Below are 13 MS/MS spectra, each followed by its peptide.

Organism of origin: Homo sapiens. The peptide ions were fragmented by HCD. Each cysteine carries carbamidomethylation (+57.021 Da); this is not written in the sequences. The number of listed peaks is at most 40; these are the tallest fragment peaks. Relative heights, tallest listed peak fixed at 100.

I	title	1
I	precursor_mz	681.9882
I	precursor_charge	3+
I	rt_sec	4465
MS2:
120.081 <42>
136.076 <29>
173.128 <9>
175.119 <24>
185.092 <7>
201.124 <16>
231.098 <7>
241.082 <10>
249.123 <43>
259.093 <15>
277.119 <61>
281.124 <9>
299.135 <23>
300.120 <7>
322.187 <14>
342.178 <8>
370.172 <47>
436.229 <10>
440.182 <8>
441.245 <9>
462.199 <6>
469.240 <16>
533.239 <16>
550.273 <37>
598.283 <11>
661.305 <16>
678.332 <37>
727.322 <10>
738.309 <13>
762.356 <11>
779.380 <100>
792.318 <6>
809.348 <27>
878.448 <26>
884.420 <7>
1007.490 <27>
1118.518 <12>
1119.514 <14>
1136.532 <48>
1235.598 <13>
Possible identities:
#1 FEYPSNAVEEVTQNNFR	near certain
Formula: C90H130N24O31
Calculated mass: 2042.9334 Da
Precursor error: +4.6 ppm
Observed mass: 2042.943 Da
Residues whose order the peaks leave open: F1-E2, P4-N6
Interpreted peaks: 120.081 -> Imm-F, 136.076 -> Imm-Y, 173.128 -> int(VT-28), 175.119 -> y1, 185.092 -> int(PS), 201.124 -> int(VT), 231.098 -> int(EE-28), 241.082 -> int(EE-18), 249.123 -> a2, 259.093 -> int(EE), 277.119 -> b2, 281.124 -> int(PSN-18), 299.135 -> int(PSN), 322.187 -> y2, 370.172 -> int(PSNA), 436.229 -> y3, 440.182 -> b3, 462.199 -> int(YPSN), 469.240 -> int(PSNAV), 550.273 -> y4, 598.283 -> int(PSNAVE), 661.305 -> y5-17, 678.332 -> y5, 738.309 -> b6, 762.356 -> y6-17, 779.380 -> y6, 792.318 -> b7-17, 809.348 -> b7, 878.448 -> y7, 884.420 -> y15(2+), 1007.490 -> y8, 1118.518 -> y9-18, 1119.514 -> y9-17, 1136.532 -> y9, 1235.598 -> y10

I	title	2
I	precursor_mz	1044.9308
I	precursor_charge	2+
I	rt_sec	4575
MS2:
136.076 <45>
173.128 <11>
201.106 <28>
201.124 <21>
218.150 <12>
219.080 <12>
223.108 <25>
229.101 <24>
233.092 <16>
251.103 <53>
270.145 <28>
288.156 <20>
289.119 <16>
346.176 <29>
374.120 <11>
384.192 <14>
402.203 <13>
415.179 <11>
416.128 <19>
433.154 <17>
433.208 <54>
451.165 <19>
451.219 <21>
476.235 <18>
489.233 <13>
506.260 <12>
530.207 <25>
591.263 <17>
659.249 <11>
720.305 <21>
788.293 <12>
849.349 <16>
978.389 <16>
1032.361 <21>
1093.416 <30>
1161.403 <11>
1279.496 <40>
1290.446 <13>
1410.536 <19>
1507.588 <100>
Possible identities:
#1 YSISMPMWDEEEDEEAK	near certain
Formula: C89H129N19O35S2
Calculated mass: 2087.8340 Da
Precursor error: +6.2 ppm
Observed mass: 2087.847 Da
Residues whose order the peaks leave open: Y1-S2, I3-S4, A16-K17
Interpreted peaks: 136.076 -> Imm-Y, 201.106 -> int(MP-28), 201.124 -> y2-17, 218.150 -> y2, 219.080 -> int(SM), 223.108 -> a2, 229.101 -> int(MP), 233.092 -> b2-18, 251.103 -> b2, 270.145 -> int(SIS-18), 288.156 -> int(SIS), 346.176 -> b3-18, 374.120 -> int(DEE), 415.179 -> int(PMW), 433.154 -> int(MWD), 433.208 -> b4-18, 451.219 -> b4, 476.235 -> y4, 530.207 -> int(PMWD), 591.263 -> y5, 659.249 -> int(PMWDE), 720.305 -> y6, 788.293 -> int(PMWDEE), 849.349 -> y7, 978.389 -> y8, 1093.416 -> y9, 1279.496 -> y10, 1410.536 -> y11, 1507.588 -> y12

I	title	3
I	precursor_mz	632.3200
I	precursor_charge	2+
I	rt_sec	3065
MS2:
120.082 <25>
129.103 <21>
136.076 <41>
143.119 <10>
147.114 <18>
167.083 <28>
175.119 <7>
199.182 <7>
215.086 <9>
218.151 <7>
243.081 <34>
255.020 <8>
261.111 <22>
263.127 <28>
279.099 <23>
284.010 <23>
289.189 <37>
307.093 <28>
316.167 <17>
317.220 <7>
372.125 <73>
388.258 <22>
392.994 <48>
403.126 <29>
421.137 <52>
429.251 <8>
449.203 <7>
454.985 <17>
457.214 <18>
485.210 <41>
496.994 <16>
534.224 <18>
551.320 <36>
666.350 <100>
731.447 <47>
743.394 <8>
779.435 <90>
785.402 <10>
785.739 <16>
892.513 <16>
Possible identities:
#1 [Gln->pyro-Glu]-QMELLDYVAAK	near certain
Formula: C57H90N12O18S
Calculated mass: 1262.6217 Da
Precursor error: +3.0 ppm
Observed mass: 1262.625 Da
Residues whose order the peaks leave open: Q1-M2
Interpreted peaks: 129.103 -> y1-18, 136.076 -> Imm-Y, 147.114 -> y1, 215.086 -> a2, 218.151 -> y2, 243.081 -> b2, 279.099 -> int(DY), 289.189 -> y3, 372.125 -> b3, 388.258 -> y4, 449.203 -> int(DYVA), 457.214 -> a4, 485.210 -> b4, 551.320 -> y5, 666.350 -> y6, 779.435 -> y7, 892.513 -> y8

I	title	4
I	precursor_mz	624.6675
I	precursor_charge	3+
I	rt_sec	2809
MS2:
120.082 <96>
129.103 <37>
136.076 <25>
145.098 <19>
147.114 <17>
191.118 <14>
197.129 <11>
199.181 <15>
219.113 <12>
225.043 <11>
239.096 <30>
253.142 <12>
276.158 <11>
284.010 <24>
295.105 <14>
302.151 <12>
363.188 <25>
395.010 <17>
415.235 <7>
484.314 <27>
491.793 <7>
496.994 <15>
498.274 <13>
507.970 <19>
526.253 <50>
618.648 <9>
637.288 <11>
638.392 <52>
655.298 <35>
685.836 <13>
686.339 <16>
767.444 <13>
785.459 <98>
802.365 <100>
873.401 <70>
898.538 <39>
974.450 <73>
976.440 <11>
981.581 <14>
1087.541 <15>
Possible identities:
#1 KLIEPGFLTAFEYSEK	near certain
Formula: C89H134N18O26
Calculated mass: 1870.9717 Da
Precursor error: +4.8 ppm
Observed mass: 1870.981 Da
Residues whose order the peaks leave open: K1-E4, P5-G6
Interpreted peaks: 120.082 -> Imm-F, 129.103 -> y1-18, 136.076 -> Imm-Y, 147.114 -> y1, 191.118 -> int(AF-28), 219.113 -> int(AF), 276.158 -> y2, 302.151 -> int(PGF), 363.188 -> y3, 415.235 -> int(PGFL), 484.314 -> b4, 491.793 -> b9-17(2+), 526.253 -> y4, 637.288 -> y5-18, 638.392 -> b6, 655.298 -> y5, 685.836 -> y12-18(2+), 686.339 -> y12-17(2+), 767.444 -> b7-18, 785.459 -> b7, 802.365 -> y6, 873.401 -> y7, 898.538 -> b8, 974.450 -> y8, 981.581 -> b9-18, 1087.541 -> y9

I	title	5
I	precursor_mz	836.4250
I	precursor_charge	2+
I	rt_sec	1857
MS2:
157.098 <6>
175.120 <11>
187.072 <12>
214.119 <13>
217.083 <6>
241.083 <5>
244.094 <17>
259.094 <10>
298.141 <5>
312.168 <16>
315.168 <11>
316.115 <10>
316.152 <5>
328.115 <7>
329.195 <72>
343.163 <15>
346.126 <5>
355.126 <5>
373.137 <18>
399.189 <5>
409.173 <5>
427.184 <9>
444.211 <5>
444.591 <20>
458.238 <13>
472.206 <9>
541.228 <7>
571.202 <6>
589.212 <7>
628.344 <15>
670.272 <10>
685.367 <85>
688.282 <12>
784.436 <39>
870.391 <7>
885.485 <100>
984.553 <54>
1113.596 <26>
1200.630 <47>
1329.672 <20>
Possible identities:
#1 RGEESEVTVGGLEPGR	near certain
Formula: C68H114N22O27
Calculated mass: 1670.8224 Da
Precursor error: +7.8 ppm
Observed mass: 1670.835 Da
Residues whose order the peaks leave open: R1-E3, G11-L12, P14-G15
Interpreted peaks: 157.098 -> int(VG), 175.120 -> y1, 187.072 -> int(GE), 214.119 -> int(VGG), 217.083 -> int(ES), 241.083 -> int(EE-18), 259.094 -> int(EE), 298.141 -> int(SEV-18), 312.168 -> y3-17, 315.168 -> int(TVGG), 316.115 -> int(GEE), 316.152 -> int(SEV), 328.115 -> int(EES-18), 329.195 -> y3, 346.126 -> int(EES), 458.238 -> y4, 628.344 -> y6, 685.367 -> y7, 784.436 -> y8, 885.485 -> y9, 984.553 -> y10, 1113.596 -> y11, 1200.630 -> y12, 1329.672 -> y13

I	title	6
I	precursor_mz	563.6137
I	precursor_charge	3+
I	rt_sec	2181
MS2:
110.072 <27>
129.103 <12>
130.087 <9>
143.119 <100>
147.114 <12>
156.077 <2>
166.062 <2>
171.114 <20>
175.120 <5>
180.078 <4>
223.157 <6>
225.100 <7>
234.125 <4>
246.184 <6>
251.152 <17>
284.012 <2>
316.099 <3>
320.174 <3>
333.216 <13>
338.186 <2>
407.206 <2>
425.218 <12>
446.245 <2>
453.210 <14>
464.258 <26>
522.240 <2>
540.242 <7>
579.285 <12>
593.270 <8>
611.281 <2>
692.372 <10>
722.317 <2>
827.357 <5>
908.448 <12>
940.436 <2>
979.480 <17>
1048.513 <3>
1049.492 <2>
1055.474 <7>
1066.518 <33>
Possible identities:
#1 AVSDLHSASEIDMSVK	near certain
Formula: C70H117N19O27S
Calculated mass: 1687.8087 Da
Precursor error: +6.3 ppm
Observed mass: 1687.819 Da
Residues whose order the peaks leave open: A1-V2, S3-H6, S9-E10
Interpreted peaks: 110.072 -> Imm-H, 129.103 -> y1-18, 130.087 -> y1-17, 143.119 -> a2, 147.114 -> y1, 171.114 -> b2, 223.157 -> int(LH-28), 225.100 -> int(HS), 246.184 -> y2, 251.152 -> int(LH), 320.174 -> int(LHS-18), 333.216 -> y3, 338.186 -> int(LHS), 446.245 -> y4-18, 453.210 -> int(SDLH), 464.258 -> y4, 579.285 -> y5, 692.372 -> y6, 908.448 -> y8, 979.480 -> y9, 1048.513 -> y10-18, 1049.492 -> y10-17, 1066.518 -> y10

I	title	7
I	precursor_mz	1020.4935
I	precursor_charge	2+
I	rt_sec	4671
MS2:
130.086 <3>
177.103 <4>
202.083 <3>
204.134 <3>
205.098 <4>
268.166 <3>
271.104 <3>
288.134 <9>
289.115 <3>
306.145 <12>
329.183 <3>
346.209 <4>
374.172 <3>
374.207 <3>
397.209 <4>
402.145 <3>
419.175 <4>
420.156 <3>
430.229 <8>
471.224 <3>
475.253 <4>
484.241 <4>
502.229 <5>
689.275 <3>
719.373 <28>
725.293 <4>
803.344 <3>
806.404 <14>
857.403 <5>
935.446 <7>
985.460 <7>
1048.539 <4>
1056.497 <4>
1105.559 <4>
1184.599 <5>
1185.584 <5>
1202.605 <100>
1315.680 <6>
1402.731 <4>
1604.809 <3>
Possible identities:
#1 GFTMSNSIPGIESPFEQAK	near certain
Formula: C90H138N22O30S
Calculated mass: 2038.9670 Da
Precursor error: +2.7 ppm
Observed mass: 2038.972 Da
Residues whose order the peaks leave open: G1-F2, M4-N6, I11-E12, P14-F15, Q17-K19
Interpreted peaks: 130.086 -> y1-17, 177.103 -> a2, 202.083 -> int(SN), 205.098 -> b2, 268.166 -> int(IPG), 271.104 -> int(SNS-18), 288.134 -> b3-18, 289.115 -> int(SNS), 306.145 -> b3, 329.183 -> y3-17, 346.209 -> y3, 374.172 -> int(PFE), 397.209 -> int(PGIE), 419.175 -> b4-18, 420.156 -> int(MSNS), 475.253 -> y4, 484.241 -> int(PGIES), 502.229 -> int(PFEQ), 719.373 -> y6, 725.293 -> b7, 806.404 -> y7, 1048.539 -> y9, 1105.559 -> y10, 1184.599 -> y11-18, 1185.584 -> y11-17, 1202.605 -> y11, 1315.680 -> y12, 1402.731 -> y13

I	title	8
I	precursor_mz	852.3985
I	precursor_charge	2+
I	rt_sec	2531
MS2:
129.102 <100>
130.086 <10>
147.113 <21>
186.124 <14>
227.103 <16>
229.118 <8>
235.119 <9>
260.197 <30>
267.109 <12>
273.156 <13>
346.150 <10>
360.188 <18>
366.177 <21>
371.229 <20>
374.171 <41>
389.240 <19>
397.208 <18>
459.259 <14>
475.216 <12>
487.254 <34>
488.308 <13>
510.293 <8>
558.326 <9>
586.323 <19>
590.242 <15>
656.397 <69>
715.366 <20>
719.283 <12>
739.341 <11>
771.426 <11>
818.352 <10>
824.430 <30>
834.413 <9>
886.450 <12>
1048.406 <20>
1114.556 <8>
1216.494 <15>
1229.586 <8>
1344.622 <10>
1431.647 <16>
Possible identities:
#1 SGKSDDEVDDPAVELK	near certain
Formula: C70H114N18O31
Calculated mass: 1702.7897 Da
Precursor error: -4.3 ppm
Observed mass: 1702.782 Da
Residues whose order the peaks leave open: S1-K3, P11-A12
Interpreted peaks: 129.102 -> y1-18, 130.086 -> y1-17, 147.113 -> y1, 186.124 -> int(GK), 229.118 -> int(EV), 260.197 -> y2, 273.156 -> b3, 360.188 -> b4, 371.229 -> y3-18, 389.240 -> y3, 397.208 -> int(PAVE), 475.216 -> b5, 488.308 -> y4, 510.293 -> int(PAVEL), 590.242 -> b6, 656.397 -> y6, 719.283 -> b7, 771.426 -> y7, 818.352 -> b8, 886.450 -> y8, 1048.406 -> b10, 1114.556 -> y10, 1216.494 -> b12, 1229.586 -> y11, 1344.622 -> y12, 1431.647 -> y13

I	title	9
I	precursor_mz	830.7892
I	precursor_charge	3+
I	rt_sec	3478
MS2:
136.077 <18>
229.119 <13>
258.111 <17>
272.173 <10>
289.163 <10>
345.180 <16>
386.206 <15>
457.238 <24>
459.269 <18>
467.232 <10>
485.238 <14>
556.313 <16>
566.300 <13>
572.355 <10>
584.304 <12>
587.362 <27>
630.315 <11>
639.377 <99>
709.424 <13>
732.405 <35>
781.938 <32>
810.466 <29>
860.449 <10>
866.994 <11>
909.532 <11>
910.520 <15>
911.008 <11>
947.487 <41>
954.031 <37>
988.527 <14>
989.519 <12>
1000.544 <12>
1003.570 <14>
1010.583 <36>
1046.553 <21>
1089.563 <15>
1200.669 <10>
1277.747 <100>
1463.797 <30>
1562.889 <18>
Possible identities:
#1 GGIGEAVSSAVVGEPGITVTHLAVNR	near certain
Formula: C107H180N32O36
Calculated mass: 2489.3238 Da
Precursor error: +8.8 ppm
Observed mass: 2489.346 Da
Residues whose order the peaks leave open: G1-A6, A10-V11, G13-E14, P15-I17, A23-V24, N25-R26
Interpreted peaks: 258.111 -> int(GEA), 289.163 -> y2, 345.180 -> int(AVSS), 459.269 -> y4, 467.232 -> b6-18, 485.238 -> b6, 556.313 -> a7, 566.300 -> b7-18, 572.355 -> y5, 584.304 -> b7, 639.377 -> y12(2+), 709.424 -> y6, 732.405 -> y14(2+), 781.938 -> y15(2+), 810.466 -> y7, 866.994 -> y17(2+), 909.532 -> y8, 910.520 -> y18(2+), 954.031 -> y19(2+), 1003.570 -> y20(2+), 1010.583 -> y9, 1277.747 -> y12, 1463.797 -> y14, 1562.889 -> y15

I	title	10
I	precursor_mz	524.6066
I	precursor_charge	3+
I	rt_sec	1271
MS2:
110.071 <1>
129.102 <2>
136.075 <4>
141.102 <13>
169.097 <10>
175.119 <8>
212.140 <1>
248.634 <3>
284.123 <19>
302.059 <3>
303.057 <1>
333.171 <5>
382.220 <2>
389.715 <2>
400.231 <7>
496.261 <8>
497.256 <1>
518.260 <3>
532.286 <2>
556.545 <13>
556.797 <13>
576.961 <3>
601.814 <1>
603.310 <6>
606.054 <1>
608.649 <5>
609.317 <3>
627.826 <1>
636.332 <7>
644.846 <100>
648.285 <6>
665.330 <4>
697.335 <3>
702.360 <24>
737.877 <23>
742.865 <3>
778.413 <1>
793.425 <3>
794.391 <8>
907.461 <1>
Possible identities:
#1 PADPQRIPSNPSHR	near certain
Formula: C66H106N24O21
Calculated mass: 1570.7964 Da
Precursor error: +1.0 ppm
Observed mass: 1570.798 Da
Residues whose order the peaks leave open: P4-Q5, S9-N10, P11-H13
Interpreted peaks: 110.071 -> Imm-H, 141.102 -> a2, 169.097 -> b2, 175.119 -> y1, 248.634 -> y4(2+), 284.123 -> b3, 333.171 -> b6(2+), 382.220 -> int(PQR), 389.715 -> b7(2+), 496.261 -> y4, 532.286 -> y9(2+), 636.332 -> y11-17(2+), 644.846 -> y11(2+), 665.330 -> b6, 697.335 -> y6, 702.360 -> y12(2+), 737.877 -> y13(2+), 778.413 -> b7, 794.391 -> y7

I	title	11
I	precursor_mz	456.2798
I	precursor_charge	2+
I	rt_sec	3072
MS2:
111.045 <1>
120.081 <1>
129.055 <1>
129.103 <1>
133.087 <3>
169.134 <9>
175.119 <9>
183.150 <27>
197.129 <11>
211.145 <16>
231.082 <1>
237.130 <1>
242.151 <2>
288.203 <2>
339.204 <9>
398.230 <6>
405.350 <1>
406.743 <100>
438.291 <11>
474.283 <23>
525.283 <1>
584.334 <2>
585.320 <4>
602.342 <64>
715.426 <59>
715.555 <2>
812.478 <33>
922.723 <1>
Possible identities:
#1 VPLQWLR	near certain
Formula: C44H70N12O9
Calculated mass: 910.5389 Da
Precursor error: +6.8 ppm
Observed mass: 910.545 Da
Residues whose order the peaks leave open: none
Interpreted peaks: 169.134 -> a2, 175.119 -> y1, 183.150 -> int(PL-28), 197.129 -> b2, 211.145 -> int(PL), 242.151 -> int(LQ), 288.203 -> y2, 339.204 -> int(PLQ), 398.230 -> y6-17(2+), 406.743 -> y6(2+), 474.283 -> y3, 525.283 -> int(PLQW), 584.334 -> y4-18, 585.320 -> y4-17, 602.342 -> y4, 715.426 -> y5, 812.478 -> y6

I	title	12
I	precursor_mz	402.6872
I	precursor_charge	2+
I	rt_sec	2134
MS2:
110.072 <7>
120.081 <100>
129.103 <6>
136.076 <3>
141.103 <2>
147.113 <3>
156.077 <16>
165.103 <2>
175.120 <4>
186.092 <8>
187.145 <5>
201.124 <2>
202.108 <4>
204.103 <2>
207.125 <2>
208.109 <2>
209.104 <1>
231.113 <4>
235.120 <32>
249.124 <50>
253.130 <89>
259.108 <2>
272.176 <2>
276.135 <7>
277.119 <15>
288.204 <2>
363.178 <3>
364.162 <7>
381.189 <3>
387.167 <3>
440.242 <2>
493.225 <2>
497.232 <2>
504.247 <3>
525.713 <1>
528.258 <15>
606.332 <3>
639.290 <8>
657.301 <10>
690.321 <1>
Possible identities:
#1 FEFQPH	near certain
Formula: C39H49N9O10
Calculated mass: 803.3602 Da
Precursor error: -0.5 ppm
Observed mass: 803.360 Da
Residues whose order the peaks leave open: none
Interpreted peaks: 110.072 -> Imm-H, 120.081 -> Imm-F, 156.077 -> y1, 235.120 -> y2-18, 249.124 -> a2, 253.130 -> y2, 259.108 -> b2-18, 276.135 -> int(FQ), 277.119 -> b2, 363.178 -> y3-18, 364.162 -> y3-17, 381.189 -> y3, 528.258 -> y4, 639.290 -> y5-18, 657.301 -> y5

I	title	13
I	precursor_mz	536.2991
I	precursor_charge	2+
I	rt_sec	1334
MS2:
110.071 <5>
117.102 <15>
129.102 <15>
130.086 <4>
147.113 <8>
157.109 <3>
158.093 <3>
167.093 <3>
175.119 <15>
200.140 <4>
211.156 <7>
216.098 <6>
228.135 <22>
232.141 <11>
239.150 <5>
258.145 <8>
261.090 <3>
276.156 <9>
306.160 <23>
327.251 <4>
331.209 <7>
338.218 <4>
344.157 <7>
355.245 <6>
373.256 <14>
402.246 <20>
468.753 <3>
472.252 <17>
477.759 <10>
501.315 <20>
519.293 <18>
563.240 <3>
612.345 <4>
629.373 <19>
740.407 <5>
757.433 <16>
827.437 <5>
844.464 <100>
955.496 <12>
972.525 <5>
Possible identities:
#1 VQSQQVAVGR	near certain
Formula: C44H78N16O15
Calculated mass: 1070.5833 Da
Precursor error: +0.4 ppm
Observed mass: 1070.584 Da
Residues whose order the peaks leave open: none
Interpreted peaks: 157.109 -> y1-18, 158.093 -> y1-17, 175.119 -> y1, 200.140 -> a2, 216.098 -> int(QS), 228.135 -> b2, 232.141 -> y2, 331.209 -> y3, 344.157 -> int(QSQ), 402.246 -> y4, 477.759 -> y9-18(2+), 501.315 -> y5, 612.345 -> y6-17, 629.373 -> y6, 740.407 -> y7-17, 757.433 -> y7, 827.437 -> y8-17, 844.464 -> y8, 955.496 -> y9-17, 972.525 -> y9